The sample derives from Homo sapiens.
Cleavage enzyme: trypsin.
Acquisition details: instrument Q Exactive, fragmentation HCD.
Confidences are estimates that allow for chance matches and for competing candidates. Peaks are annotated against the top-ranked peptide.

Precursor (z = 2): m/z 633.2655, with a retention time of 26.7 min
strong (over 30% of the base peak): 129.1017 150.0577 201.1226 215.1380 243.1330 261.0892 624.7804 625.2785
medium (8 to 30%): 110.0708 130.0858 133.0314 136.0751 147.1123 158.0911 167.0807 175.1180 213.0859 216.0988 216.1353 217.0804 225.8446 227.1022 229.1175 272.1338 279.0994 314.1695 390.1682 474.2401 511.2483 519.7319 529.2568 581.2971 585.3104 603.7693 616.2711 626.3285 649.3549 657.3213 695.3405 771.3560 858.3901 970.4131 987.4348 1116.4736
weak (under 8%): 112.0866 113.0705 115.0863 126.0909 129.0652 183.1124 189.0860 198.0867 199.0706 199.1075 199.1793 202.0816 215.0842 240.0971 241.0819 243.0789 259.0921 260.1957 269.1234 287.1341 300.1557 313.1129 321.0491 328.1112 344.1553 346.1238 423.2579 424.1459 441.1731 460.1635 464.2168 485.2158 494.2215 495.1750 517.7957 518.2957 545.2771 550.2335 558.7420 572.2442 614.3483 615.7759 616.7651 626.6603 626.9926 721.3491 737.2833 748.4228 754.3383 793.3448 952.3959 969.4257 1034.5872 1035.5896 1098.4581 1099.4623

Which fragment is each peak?
150.0577 (y1), 279.0994 (y2), 495.1750 (y4), 243.1330 (b2), 314.1695 (b3), 529.2568 (b5), 657.3213 (b6), 771.3560 (b7), 858.3901 (b8), 987.4348 (b9), 1116.4736 (b10), 261.0892 (y2-18), 511.2483 (b5-18), 754.3383 (b7-17), 969.4257 (b9-18), 970.4131 (b9-17), 1098.4581 (b10-18), 215.1380 (a2), 269.1234 (internal ASQ-18), 287.1341 (internal ASQ), 328.1112 (internal SEE-18), 344.1553 (internal SQQ), 346.1238 (internal SEE), 460.1635 (internal NSEE)

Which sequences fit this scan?
* LEASQQNSEEM (0.99)